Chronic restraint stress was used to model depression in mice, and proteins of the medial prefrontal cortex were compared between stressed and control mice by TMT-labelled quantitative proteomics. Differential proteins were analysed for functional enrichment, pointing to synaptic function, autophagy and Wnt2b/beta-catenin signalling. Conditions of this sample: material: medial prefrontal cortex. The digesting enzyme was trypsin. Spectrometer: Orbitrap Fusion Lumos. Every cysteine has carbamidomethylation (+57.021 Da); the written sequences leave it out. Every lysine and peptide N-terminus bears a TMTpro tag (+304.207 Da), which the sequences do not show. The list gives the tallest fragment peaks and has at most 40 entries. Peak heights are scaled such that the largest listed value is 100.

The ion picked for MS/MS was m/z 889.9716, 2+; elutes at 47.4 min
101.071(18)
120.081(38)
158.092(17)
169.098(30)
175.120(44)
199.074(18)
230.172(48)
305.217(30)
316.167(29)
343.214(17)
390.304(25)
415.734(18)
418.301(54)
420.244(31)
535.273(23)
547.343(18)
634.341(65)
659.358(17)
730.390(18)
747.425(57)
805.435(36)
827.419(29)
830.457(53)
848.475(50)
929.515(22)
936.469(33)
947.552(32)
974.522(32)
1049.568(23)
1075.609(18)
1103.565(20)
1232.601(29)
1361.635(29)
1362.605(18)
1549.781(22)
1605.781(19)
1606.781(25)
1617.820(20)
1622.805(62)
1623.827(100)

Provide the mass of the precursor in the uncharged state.
Neutral mass: 1777.929 Da; formula: (m/z − 1.00728) × 2.

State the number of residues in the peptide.
12 residues long.

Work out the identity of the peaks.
[(175.120, "y1 +R"), (659.358, "y5"), (730.390, "y6 +A"), (974.522, "y8 +ML"), (1103.565, "y9 +E"), (1232.601, "y10 +E"), (1361.635, "y11 +E"), (418.301, "b1 +I"), (547.343, "b2 +E"), (805.435, "b4 +EE"), (936.469, "b5 +M"), (1049.568, "b6 +L"), (158.092, "y1-NH3"), (390.304, "a1"), (101.071, "imm. Q"), (305.217, "whole tag")]

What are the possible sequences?
IEEEMLALQNER, 99%